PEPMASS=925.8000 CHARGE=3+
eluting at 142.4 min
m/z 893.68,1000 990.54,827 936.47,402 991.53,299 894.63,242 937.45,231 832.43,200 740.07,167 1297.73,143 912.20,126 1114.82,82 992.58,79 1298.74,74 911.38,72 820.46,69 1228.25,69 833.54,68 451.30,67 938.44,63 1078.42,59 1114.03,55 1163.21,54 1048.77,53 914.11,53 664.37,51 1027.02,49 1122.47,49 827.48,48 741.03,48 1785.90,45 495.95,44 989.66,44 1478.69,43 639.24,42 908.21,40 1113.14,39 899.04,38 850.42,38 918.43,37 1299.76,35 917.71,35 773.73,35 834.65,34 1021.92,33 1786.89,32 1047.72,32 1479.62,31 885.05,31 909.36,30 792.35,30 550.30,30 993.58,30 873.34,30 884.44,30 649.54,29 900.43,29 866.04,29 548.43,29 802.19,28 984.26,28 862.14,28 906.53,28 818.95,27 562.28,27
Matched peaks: 562.28: b3; 639.24: y5; 740.07: y14^2+; 820.46: b5; 827.48: b14^2+; 893.68: y17^2+; 918.43: y8-18; 936.47: y8; 937.45: y8 13C; 990.54: b7; 991.53: b7 13C; 1122.47: y10; 1297.73: b10; 1298.74: b10 13C; 1478.69: y14; 1479.62: y14 13C; 1785.90: y17; 1786.89: y17 13C
ID: [+304.2071]-DAAEEVAPPLPMGASVPSIDSMMR, very likely, 90%
Modified residues: a TMTpro tag on the N-terminus
Theoretical neutral mass: 2774.3614 Da
Share of listed intensity explained: 60%
Cleavages seen: 7 of 23
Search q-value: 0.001
Protein: Rab11 family-interacting protein 1 (RAB11FIP1, Q6WKZ4)
Residues: 766-789
Precursor neutral mass: 2774.378 Da
Order not shown by the fragments: D1-A3, V6-A7, P8-L10, P11-A14, S15-V16, P17-I19, D20-R24

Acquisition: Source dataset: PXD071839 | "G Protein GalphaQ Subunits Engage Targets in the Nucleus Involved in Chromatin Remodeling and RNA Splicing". Sample from Homo sapiens. Sample conditions: strain: HEK293A; material: cells; extract: streptavidin pulldown of biotinylated proteins; multiplexed conditions: Galphaq(Q209L)-TurboID, Galphaq(wild type)-TurboID, TurboID-CaaX control. Proteins were cut into peptides with trypsin. Mass spectrometer Orbitrap Fusion, fragmentation CID. Fragment tolerance: 0.5 m/z.